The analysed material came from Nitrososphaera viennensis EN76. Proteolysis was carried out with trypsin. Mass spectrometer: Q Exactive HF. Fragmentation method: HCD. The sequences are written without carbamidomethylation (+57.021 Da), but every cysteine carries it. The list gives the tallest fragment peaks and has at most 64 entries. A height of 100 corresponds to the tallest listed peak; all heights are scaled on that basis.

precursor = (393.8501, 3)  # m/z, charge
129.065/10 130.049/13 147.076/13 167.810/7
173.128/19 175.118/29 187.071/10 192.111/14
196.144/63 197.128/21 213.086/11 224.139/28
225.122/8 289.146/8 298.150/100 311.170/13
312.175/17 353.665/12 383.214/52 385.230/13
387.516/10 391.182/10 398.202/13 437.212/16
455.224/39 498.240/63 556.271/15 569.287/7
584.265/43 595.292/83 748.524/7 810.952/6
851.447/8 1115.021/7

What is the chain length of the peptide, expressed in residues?
A total of 11 residues.

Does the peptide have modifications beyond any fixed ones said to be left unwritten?
Yes, namely cyclisation to pyroglutamate on the N-terminus.

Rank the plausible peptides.
[-17.0265]-QLSSGEPDAHR - 99%

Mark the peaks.
298.150 y5 2+; 595.292 y5; 498.240 y4; 383.214 y3; 175.118 y1; 197.128 a2; 312.175 y2; 192.111 y3 2+; 353.665 y6-H2O 2+; 213.086 PD internal; 187.071 GE internal; 391.182 y7 2+; 289.146 y5-H2O 2+; 225.122 b2

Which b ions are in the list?
b2.

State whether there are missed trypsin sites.
None present.

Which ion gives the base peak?
It is y5 2+ at m/z 298.150: the last 5 residues (PDAHR), charge 2+.